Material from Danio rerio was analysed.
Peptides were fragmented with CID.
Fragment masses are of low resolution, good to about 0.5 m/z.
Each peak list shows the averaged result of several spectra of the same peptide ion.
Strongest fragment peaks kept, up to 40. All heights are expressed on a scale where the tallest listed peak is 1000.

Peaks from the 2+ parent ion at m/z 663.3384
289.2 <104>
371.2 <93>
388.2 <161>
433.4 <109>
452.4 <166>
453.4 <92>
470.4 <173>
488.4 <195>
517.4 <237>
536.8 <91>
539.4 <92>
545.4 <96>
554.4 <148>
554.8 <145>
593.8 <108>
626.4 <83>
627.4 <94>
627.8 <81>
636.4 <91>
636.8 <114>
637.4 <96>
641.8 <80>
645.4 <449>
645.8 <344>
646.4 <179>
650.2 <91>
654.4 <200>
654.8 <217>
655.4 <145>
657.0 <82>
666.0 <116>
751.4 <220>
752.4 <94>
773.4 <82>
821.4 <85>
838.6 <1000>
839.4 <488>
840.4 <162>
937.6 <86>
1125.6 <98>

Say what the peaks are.
289.2	y2 +NR
388.2	y3 +V
517.4	y4 +E
751.4	y6 +SF
838.6	y7 +S
937.6	y8 +V
1125.6	y10 +ST
488.4	b5
821.4	y7-NH3
470.4	b5-H2O
371.2	b4-H2O or y3-NH3
654.4	precursor-H2O++
752.4	y6 13C
839.4	y7 13C

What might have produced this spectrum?
VTSTVSSFEVNR (99%)

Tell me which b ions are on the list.
b5.

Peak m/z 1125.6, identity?
m/z 1125.6 is identified as y10, representing the last 10 residues (STVSSFEVNR), charge 1+.